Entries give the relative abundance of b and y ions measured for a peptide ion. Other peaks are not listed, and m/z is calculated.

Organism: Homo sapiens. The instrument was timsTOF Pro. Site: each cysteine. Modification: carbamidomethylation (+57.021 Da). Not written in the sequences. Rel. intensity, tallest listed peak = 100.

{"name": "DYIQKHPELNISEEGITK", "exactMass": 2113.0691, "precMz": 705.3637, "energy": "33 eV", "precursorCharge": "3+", "MZ": [418.2660, 506.2484, 547.3086, 562.7904, 619.8118, 665.3484, 676.3512, 676.3539, 719.8699, 733.8779, 763.3832, 785.3940, 797.9254, 861.9547, 876.4673, 877.4232, 918.4967, 933.9653, 990.5102, 1011.4894, 1103.5942, 1124.5735, 1232.6368], "h": [45, 100, 43, 62, 73, 57, 55, 37, 92, 34, 59, 36, 39, 68, 42, 72, 56, 51, 24, 25, 12, 53, 26], "assignment": ["y4", "b8^2+", "y5", "b9^2+", "b10^2+", "y12^2+", "y6", "b11^2+", "b12^2+", "y13^2+", "y7", "b6", "y14^2+", "y15^2+", "y8", "b15^2+", "y16^2+", "b16^2+", "y9", "b8", "y10", "b9", "y11"]}

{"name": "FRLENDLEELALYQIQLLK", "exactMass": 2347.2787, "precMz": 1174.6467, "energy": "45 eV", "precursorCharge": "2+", "MZ": [546.3035, 660.3464, 742.4822, 775.3734, 1017.5000, 1018.6295, 1443.7478], "h": [65, 64, 100, 49, 80, 77, 47], "assignment": ["b4", "b5", "y6", "b6", "b8", "y8", "b12"]}

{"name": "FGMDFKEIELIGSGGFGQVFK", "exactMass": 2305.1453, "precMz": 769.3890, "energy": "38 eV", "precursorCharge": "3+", "MZ": [294.1812, 393.2496, 451.1646, 492.2509, 549.2523, 578.3297, 598.2330, 662.3363, 725.3981, 726.3279, 726.3983, 734.3630, 782.4196, 839.4410, 855.3705, 893.4294, 926.4730, 957.4587, 968.4546, 983.4945, 1096.5786, 1097.4972, 1210.5813, 1323.6653], "h": [80, 81, 47, 17, 87, 69, 100, 50, 90, 76, 50, 98, 49, 40, 52, 53, 42, 50, 52, 55, 41, 52, 73, 50], "assignment": ["y2", "y3", "b4", "y10^2+", "b9^2+", "y5", "b5", "b11^2+", "y6", "b6", "y14^2+", "b13^2+", "y7", "y8", "b7", "b17^2+", "y9", "b18^2+", "b8", "y10", "y11", "b9", "b10", "b11"]}

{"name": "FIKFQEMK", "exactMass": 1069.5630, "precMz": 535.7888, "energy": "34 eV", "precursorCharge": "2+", "MZ": [278.1533, 407.1959, 535.2545, 682.3229, 793.4243, 810.4178, 923.5019, 924.4648], "h": [90, 100, 98, 100, 67, 99, 72, 68], "assignment": ["y2", "y3", "y4", "y5", "b6", "y6", "y7", "b7"]}

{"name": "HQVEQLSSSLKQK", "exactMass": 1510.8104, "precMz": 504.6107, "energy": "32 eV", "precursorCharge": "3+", "MZ": [266.1248, 365.1932, 494.2358, 574.3195, 603.3824, 622.2944, 690.4145, 735.3784, 777.4465, 822.4105, 890.5306, 1147.6317], "h": [44, 43, 100, 23, 19, 19, 23, 32, 16, 19, 17, 24], "assignment": ["b2", "b3", "b4", "y10^2+", "y5", "b5", "y6", "b6", "y7", "b7", "y8", "y10"]}

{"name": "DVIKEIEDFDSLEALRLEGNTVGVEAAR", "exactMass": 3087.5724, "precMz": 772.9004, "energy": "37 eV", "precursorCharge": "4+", "MZ": [246.1561, 317.1932, 328.1867, 351.2007, 446.2358, 471.7426, 545.3042, 585.3243, 602.3256, 602.7902, 646.3063, 686.3706, 698.4083, 701.3940, 702.8483, 742.9126, 778.4312, 802.4418, 827.4509, 842.9525, 899.4945, 937.4807, 942.4778, 943.0105, 973.5062, 994.0228, 1058.5441, 1074.0582, 1087.0548, 1089.5463, 1144.0763, 1196.0930, 1204.5732, 1215.6328, 1272.6450, 1291.6052], "h": [26, 31, 3, 32, 80, 3, 25, 33, 100, 36, 13, 37, 30, 19, 26, 62, 29, 25, 18, 24, 18, 42, 24, 26, 26, 15, 24, 21, 6, 8, 9, 25, 13, 3, 20, 28], "assignment": ["y2", "y3", "b3", "y7^2+", "y4", "b8^2+", "y5", "b5", "y6", "b10^2+", "b11^2+", "y13^2+", "b6", "y7", "b12^2+", "y14^2+", "y15^2+", "y8", "b7", "y16^2+", "y17^2+", "b16^2+", "b8", "y18^2+", "y10", "b17^2+", "b18^2+", "y20^2+", "b19^2+", "b9", "b20^2+", "y22^2+", "b10", "y12", "b23^2+", "b11"]}

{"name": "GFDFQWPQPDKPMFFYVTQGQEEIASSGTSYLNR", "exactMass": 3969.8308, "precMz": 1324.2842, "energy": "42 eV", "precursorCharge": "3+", "MZ": [402.2459, 565.3093, 595.2511, 781.3304, 810.4105, 984.4745, 1055.5116, 1209.0566, 1273.0859, 1377.1656, 1426.6809, 1494.1891], "h": [45, 31, 71, 45, 26, 24, 8, 8, 48, 100, 23, 74], "assignment": ["y3", "y4", "b5", "b6", "y7", "y9", "y10", "b20^2+", "b21^2+", "y24^2+", "y13", "b25^2+"]}

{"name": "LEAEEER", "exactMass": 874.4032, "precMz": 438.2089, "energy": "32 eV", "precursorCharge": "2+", "MZ": [243.1339, 304.1616, 433.2041, 633.2839, 762.3264], "h": [51, 55, 54, 100, 74], "assignment": ["b2", "y2", "y3", "y5", "y6"]}